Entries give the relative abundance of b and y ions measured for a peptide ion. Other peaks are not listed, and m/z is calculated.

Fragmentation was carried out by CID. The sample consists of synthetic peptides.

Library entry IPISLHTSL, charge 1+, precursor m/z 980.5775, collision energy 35
320.182, 3 "y3"
411.260, 3 "b4"
457.241, 46 "y4"
524.344, 23 "b5"
570.325, 16 "y5"
657.357, 58 "y6"
661.403, 100 "b6"
762.451, 80 "b7"
770.441, 15 "y7"
849.483, 97 "b8"
867.493, 49 "y8"

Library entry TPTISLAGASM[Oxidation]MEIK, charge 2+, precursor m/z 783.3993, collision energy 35
260.197, 8 "y2"
300.155, 2 "b3"
389.239, 2 "y3"
413.239, 5 "b4"
441.707, 2 "y8²⁺"
477.225, 2 "y9²⁺"
500.271, 7 "b5"
520.280, 8 "y4"
533.767, 1 "y10²⁺"
577.283, 15 "y11²⁺"
613.356, 12 "b6"
633.825, 7 "y12²⁺"
667.315, 31 "y5"
684.393, 24 "b7"
732.875, 8 "y14²⁺"
741.414, 6 "b8"
754.347, 95 "y6"
812.451, 5 "b9"
825.384, 18 "y7"
882.406, 100 "y8"
899.483, 2 "b10"
953.443, 62 "y9"
1046.519, 5 "b11"
1066.527, 23 "y10"
1153.559, 48 "y11"
1177.559, 6 "b12"
1266.643, 7 "y12"
1306.602, 14 "b13"
1367.691, 5 "y13"
1419.686, 15 "b14"

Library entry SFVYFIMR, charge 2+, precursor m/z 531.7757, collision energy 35
175.119, 3 "y1"
235.108, 49 "b2"
306.159, 13 "y2"
334.176, 37 "b3"
414.725, 11 "y6²⁺"
419.243, 15 "y3"
488.260, 1 "y7²⁺"
497.239, 16 "b4"
566.312, 32 "y4"
644.308, 8 "b5"
729.375, 95 "y5"
757.392, 10 "b6"
828.444, 100 "y6"
888.432, 7 "b7"

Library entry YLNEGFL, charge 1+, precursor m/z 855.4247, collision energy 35
277.155, 3 "b2"
391.198, 11 "b3"
465.234, 5 "y4"
520.240, 23 "b4"
577.262, 20 "b5"
579.277, 24 "y5"
724.330, 100 "b6"

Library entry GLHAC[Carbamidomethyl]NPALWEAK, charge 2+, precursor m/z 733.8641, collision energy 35
218.150, 3 "y2"
308.172, 14 "b3"
327.145, 2 "b6²⁺"
347.193, 6 "y3"
359.200, 4 "y6²⁺"
375.671, 2 "b7²⁺"
379.209, 10 "b4"
407.727, 3 "y7²⁺"
411.190, 4 "b8²⁺"
464.748, 6 "y8²⁺"
467.732, 2 "b9²⁺"
533.272, 19 "y4"
539.240, 11 "b5"
544.763, 5 "y9²⁺"
560.771, 6 "b10²⁺"
580.282, 3 "y10²⁺"
625.293, 7 "b11²⁺"
646.356, 15 "y5"
648.811, 100 "y11²⁺"
653.282, 15 "b6"
660.811, 12 "b12²⁺"
705.353, 43 "y12²⁺"
717.393, 19 "y6"
814.446, 15 "y7"
821.372, 6 "b8"
928.489, 14 "y8"
934.456, 23 "b9"
1088.519, 28 "y9"
1120.536, 10 "b10"
1159.556, 32 "y10"
1249.578, 12 "b11"
1320.615, 8 "b12"

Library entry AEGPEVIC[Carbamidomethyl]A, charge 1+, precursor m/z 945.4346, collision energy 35
355.161, 3 "b4"
363.170, 3 "y3"
462.238, 3 "y4"
484.204, 6 "b5"
583.272, 41 "b6"
688.333, 10 "y6"
696.356, 92 "b7"
745.355, 34 "y7"
856.387, 100 "b8"
874.398, 2 "y8"

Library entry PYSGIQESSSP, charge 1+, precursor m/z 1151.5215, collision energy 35
348.155, 2 "b3"
518.261, 6 "b5"
634.268, 5 "y6"
646.320, 12 "b6"
747.352, 3 "y7"
775.362, 29 "b7"
862.394, 21 "b8"
891.405, 4 "y9"
949.426, 27 "b9"
1036.458, 100 "b10"
1054.469, 4 "y10"